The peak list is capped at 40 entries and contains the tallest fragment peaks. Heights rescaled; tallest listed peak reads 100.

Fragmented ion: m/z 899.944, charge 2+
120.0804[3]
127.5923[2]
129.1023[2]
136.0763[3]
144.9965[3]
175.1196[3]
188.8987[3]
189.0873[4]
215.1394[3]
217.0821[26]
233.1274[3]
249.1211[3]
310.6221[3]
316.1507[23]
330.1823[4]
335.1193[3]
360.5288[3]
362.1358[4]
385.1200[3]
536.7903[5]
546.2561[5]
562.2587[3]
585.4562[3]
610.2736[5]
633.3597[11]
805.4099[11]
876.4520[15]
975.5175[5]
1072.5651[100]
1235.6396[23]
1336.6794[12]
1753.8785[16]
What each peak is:
| m/z | ion |
|---|---|
| 633.3597 | y6 |
| 805.4099 | y8 |
| 876.4520 | y9 |
| 975.5175 | y10 |
| 1072.5651 | y11 |
| 536.7903 | y11(2+) |
| 1235.6396 | y12 |
| 1336.6794 | y13 |
| 217.0821 | b2 |
| 316.1507 | b3 |
| 129.1023 | y1-18 |
| 546.2561 | b5-18 |
| 189.0873 | a2 |
| 215.1394 | internal TL |
| 120.0804 | F immonium |
| 136.0763 | Y immonium |
Sequence: SEVFTYPVAGDSTLGQK
Confidence: 99%
Could also be: -
Calculated mass: 1797.8785 Da; Intensity explained: 80%; Bond coverage: 9 of 16; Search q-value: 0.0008; Source protein: Nucleolar protein 58 (LOC113501219, A0A7E5WD37); Position in protein: 424-440; Taxon: Trichoplusia ni; Observed mass: 1797.873 Da; Order not shown by the fragments: S1-E2, G10-D11, S12-K17

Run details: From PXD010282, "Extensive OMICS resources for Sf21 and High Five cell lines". Species listed for the study: Spodoptera frugiperda and Trichoplusia ni. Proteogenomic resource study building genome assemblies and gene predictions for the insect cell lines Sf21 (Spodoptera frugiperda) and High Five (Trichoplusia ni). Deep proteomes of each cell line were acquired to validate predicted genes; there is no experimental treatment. Experimental condition: strain: High Five; material: cells; extract: tryptic peptides, high pH reversed-phase prefractionated; method: MaxQuant Andromeda peak list, HCD FTMS. Peptides were produced with trypsin as the protease. Fragment m/z values are singly charged equivalents where a charge could be assigned, and as recorded otherwise.